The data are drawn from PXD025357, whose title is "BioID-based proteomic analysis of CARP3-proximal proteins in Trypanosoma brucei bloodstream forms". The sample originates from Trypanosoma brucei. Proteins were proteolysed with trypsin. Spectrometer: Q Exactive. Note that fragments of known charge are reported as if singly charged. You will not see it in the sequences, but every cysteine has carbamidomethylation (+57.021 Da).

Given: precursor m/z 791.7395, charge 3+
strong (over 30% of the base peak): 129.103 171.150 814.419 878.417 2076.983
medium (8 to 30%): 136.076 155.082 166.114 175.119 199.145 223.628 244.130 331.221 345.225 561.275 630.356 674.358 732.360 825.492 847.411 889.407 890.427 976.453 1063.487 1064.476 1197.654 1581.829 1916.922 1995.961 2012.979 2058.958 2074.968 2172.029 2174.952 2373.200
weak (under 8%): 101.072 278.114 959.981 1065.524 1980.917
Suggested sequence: KDLVAQAVKEDISEGCGLDIGR, probability 90%
Modified residues: only the fixed ones | Formula: C99H169N29O36S | Precursor mass error: -1.6 ppm | Matched intensity: 23% | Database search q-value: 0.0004 | Stretches of unproven order: K1-D2, L3-V8, K9-D11, G15-C16, G17-D19, I20-G21
Peak assignments:
847.411	y8
1063.487	y10
345.225	y3
175.119	y1
2373.200	precursor
976.453	y9
1197.654	b11
630.356	y6
244.130	b2
825.492	b8
101.072	imm Q